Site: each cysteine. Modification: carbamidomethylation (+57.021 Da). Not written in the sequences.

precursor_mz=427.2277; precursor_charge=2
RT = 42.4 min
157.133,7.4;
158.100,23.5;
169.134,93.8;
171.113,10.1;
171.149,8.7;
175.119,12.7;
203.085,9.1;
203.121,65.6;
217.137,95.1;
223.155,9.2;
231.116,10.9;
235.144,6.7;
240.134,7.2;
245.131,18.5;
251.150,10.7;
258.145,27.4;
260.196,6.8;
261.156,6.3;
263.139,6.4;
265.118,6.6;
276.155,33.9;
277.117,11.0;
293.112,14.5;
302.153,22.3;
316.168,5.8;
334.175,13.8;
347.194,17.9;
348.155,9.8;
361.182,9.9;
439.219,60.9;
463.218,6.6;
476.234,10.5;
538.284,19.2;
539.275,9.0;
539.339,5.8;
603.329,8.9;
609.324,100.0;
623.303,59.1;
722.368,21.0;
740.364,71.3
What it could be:
  IMAVYEK (prob. 0.99)
Calculated monoisotopic mass: 852.4415 Da
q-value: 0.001
From protein: Glutaredoxin-like protein (gua, O66753)
Protein positions: 215-221
Taxon: Aquifex aeolicus
Measured neutral mass: 852.441 Da
Fragment annotation:
m/z 276.16: y2
m/z 439.22: y3
m/z 538.28: y4
m/z 609.32: y5
m/z 740.36: y6
m/z 245.13: b2
m/z 316.17: b3
m/z 258.15: y2-H2O
m/z 217.14: a2
m/z 171.11: AV internal
m/z 203.09: MA internal
m/z 235.14: VY-CO internal
m/z 263.14: VY internal
m/z 265.12: YE-CO internal
m/z 293.11: YE internal
m/z 302.15: MAV internal
m/z 334.18: AVY internal
m/z 463.22: AVYE internal

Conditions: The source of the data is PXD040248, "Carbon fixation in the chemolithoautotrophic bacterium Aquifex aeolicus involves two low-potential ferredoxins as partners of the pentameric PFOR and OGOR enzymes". Biological source: Aquifex aeolicus. The enzyme used for digestion was trypsin. Mass spectrometer: Q Exactive. Fragmentation method: HCD.